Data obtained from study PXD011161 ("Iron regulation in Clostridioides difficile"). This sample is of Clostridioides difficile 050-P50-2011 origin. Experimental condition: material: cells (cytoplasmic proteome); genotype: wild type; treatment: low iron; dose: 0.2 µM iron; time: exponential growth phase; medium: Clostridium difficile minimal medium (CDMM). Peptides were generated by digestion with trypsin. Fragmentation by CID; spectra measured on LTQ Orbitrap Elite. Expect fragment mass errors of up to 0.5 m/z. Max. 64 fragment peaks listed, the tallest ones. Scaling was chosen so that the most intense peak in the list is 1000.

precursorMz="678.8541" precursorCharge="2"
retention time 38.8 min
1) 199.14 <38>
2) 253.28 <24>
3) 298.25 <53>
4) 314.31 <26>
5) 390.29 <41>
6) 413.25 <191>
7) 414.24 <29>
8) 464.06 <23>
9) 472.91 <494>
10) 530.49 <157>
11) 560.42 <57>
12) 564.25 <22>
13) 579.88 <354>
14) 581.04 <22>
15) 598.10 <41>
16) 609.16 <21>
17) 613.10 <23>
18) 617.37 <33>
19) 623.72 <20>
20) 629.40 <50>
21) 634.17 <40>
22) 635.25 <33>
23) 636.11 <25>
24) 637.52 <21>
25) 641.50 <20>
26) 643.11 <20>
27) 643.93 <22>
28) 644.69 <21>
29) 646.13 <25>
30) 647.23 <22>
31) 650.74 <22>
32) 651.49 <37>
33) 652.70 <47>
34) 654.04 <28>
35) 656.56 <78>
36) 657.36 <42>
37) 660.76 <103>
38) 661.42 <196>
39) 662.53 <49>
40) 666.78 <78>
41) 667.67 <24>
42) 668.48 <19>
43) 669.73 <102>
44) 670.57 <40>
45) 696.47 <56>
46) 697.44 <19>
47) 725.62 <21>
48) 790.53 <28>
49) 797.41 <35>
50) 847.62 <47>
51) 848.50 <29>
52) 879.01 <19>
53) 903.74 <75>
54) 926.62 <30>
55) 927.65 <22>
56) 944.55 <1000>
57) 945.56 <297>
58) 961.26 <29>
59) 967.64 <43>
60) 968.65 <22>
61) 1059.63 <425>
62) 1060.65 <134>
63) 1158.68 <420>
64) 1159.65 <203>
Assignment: VVVDPGETGLNEK - 0.99
Mods: none
Formula: C58H97N15O22
Theoretical neutral mass: 1355.6933 Da
Matched intensity: 79%
Protein match: DNA-directed RNA polymerase subunit beta' (rpoC, Q18CF3)
Protein's organism: Clostridioides difficile
Specificity: one end was not made by the enzyme
Stretches of unproven order: G9-L10, N11-K13
Ion assignments:
390.29 y3 +NEK
560.42 y5 +GL
661.42 y6 +T
790.53 y7 +E
847.62 y8 +G
944.55 y9 +P
472.91 y9++
1059.63 y10 +D
530.49 y10++
1158.68 y11 +V
579.88 y11++
629.40 y12++ +V
298.25 b3 +VVV
413.25 b4 +D
696.47 b7 +PGE
967.64 b10 +TGL
926.62 y9-H2O
669.73 parent-H2O++
414.24 b4 M+1
662.53 y6 M+1
697.44 b7 M+1
848.50 y8 M+1
927.65 y9-H2O M+1
945.56 y9 M+1
968.65 b10 M+1
1060.65 y10 M+1
1159.65 y11 M+1